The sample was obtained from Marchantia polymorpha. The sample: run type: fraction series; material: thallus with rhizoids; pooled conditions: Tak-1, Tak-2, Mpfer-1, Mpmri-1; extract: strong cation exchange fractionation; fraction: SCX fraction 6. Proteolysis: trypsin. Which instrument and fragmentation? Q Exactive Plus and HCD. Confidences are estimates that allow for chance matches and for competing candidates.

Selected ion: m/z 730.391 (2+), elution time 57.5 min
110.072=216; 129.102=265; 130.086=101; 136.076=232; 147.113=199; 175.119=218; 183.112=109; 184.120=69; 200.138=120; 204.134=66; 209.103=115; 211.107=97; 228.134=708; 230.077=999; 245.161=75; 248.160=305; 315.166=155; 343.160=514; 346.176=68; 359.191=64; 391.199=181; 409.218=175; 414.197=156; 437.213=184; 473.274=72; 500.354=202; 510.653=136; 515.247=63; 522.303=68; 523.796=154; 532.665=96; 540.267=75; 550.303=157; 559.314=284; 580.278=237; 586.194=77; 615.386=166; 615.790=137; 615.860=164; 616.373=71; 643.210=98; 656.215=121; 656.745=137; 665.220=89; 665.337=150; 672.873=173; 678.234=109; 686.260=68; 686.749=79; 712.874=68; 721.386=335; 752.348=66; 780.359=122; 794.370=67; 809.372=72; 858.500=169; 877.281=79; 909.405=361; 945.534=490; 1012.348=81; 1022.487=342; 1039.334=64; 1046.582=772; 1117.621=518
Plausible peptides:
1) DNLATSKDDLVLR: 0.99
Elemental formula: C61H106N18O23; Theoretical neutral mass: 1458.7678 Da; Backbone bonds with an ion: 9 of 12; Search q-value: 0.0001; Protein match: Protein translocase subunit SecA (Mp_5g09750, A0AAF6BGP6); Residues: 292-304; Neutral mass: 1458.767 Da
Assigned peaks:
y1 175.119
y4 500.354
y5 615.386
y7 858.500
y8 945.534
y8^2 473.274
y9 1046.582
y9^2 523.796
y10 1117.621
y10^2 559.314
y11^2 615.860
y12^2 672.873
b2 230.077
b3 343.160
b4 414.197
b5 515.247
y10-H2O^2 550.303
a3 315.166
parent-H2O^2 721.386
int(NL-CO) 200.138
int(NL) 228.134